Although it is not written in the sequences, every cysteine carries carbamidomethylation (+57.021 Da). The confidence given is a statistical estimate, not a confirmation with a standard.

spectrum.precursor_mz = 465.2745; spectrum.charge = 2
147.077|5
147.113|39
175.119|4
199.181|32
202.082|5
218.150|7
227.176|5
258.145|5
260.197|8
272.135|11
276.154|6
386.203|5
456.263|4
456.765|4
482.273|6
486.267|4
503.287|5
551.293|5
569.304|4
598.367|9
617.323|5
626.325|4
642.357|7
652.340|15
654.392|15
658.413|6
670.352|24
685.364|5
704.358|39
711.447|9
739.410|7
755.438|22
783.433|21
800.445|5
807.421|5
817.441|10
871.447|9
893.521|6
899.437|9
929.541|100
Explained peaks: 147.113 y1, 260.197 y2, 272.135 b2, 456.765 p-NH3++, 482.273 b4, 551.293 b5-H2O, 569.304 b5, 642.357 a6, 652.340 b6-H2O, 658.413 y6, 670.352 b6, 755.438 a7, 783.433 b7, 929.541 p
Proposed sequence: RDPISTLK, probability 0.99
Modifications: none
Elemental formula: C40H72N12O13
Precursor mass error: +0.3 ppm
Precursor neutral mass: 928.534 Da
Order not fixed by the main ion series: R1-D2, P3-I4

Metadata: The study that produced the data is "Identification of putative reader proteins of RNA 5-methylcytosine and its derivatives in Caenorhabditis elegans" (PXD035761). Sample from Caenorhabditis elegans. Enzyme: trypsin. Measured on Q Exactive. Fragment peaks have been charge-reduced to 1+ wherever their charge could be determined.